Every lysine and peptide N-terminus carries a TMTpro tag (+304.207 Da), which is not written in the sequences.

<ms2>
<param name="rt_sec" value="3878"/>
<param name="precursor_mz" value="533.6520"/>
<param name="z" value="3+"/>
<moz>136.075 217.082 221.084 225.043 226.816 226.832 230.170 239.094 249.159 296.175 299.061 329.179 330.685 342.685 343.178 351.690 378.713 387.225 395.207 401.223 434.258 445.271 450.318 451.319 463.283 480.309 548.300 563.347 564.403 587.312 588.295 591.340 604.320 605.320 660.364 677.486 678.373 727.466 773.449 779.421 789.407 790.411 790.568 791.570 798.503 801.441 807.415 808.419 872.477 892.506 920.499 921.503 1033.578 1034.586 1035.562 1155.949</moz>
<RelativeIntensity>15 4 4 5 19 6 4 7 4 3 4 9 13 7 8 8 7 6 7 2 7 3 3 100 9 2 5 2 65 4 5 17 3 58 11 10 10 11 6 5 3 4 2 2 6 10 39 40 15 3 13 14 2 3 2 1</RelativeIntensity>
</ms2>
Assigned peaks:
136.075 → imm Y
434.258 → b1
451.319 → y1
548.300 → b2
564.403 → y2
587.312 → b3-H2O
588.295 → b3-NH3
605.320 → b3
727.466 → y3
773.449 → a5
798.503 → y4
801.441 → b5
872.477 → b6
Peptide candidates:
  ENGPVAYLK [high]
Modifications: only the fixed ones
Formula: C61[13C]14H121N13[15N]4O20
Precursor mass error: +1.1 ppm
Cleavages seen: 7 of 8
Precursor neutral mass: 1597.934 Da

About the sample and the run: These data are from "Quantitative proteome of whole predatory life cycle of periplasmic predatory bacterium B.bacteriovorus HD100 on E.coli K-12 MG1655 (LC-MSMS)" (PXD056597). Origin (species): Bdellovibrio bacteriovorus HD100. Conditions of this sample: strain: HD100 and K-12 MG1655; material: cell pellet; genotype: wild type; medium: Ca/HEPES buffer. The sample was digested using trypsin. Note that the instrument was Orbitrap Fusion Lumos.